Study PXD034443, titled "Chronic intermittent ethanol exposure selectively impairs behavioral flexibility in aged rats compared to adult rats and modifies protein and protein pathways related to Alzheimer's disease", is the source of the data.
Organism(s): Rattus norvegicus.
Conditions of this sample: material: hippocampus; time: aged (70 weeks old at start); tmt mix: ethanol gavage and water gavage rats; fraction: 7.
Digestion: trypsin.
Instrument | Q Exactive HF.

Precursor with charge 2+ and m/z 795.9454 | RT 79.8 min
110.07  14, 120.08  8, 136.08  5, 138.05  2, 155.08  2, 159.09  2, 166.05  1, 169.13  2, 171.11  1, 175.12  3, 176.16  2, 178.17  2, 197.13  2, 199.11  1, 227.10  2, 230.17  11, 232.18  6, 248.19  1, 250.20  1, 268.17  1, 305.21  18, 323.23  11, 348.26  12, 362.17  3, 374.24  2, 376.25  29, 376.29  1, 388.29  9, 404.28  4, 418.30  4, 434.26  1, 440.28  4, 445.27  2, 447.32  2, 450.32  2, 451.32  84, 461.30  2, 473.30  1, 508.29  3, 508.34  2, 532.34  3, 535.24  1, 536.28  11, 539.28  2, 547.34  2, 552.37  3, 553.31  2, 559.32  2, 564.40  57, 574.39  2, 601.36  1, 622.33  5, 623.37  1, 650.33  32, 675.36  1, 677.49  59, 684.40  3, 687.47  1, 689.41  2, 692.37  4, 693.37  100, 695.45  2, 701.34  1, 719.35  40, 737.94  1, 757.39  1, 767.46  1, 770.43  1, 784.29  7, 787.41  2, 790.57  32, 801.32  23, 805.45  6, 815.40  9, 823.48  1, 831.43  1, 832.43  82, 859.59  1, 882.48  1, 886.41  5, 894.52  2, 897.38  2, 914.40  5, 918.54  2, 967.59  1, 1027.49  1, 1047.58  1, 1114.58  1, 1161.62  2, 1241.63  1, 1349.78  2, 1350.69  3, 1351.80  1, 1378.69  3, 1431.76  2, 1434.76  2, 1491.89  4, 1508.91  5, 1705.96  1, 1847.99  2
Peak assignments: 451.32 is y1 +K(+304.21); 564.40 is y2 +L; 677.49 is y3 +L; 790.57 is y4 +L; 376.25 is b1 +(+304.21)-A; 536.28 is b2 +C(+57.02); 650.33 is b3 +N; 801.32 is b4 +C(+47.98); 914.40 is b5 +L; 1027.49 is b6 +L; 784.29 is b4-NH3; 897.38 is b5-NH3; 348.26 is a1; 508.29 is a2; 622.33 is a3; 886.41 is a5; 305.21 is whole tag
First choice: (+304.21)-AC(+57.02)NC(+47.98)LLLK(+304.21)
Est. probability: 0.90
Mods: a TMTpro tag on the N-terminus, carbamidomethylation on C2, trioxidation on C4 and a TMTpro tag on K8
Chemical formula: C55[13C]14H121N13[15N]4O20S2
Monoisotopic mass: 1589.8766 Da
Neutral mass: 1589.876 Da
Order taken from the database: none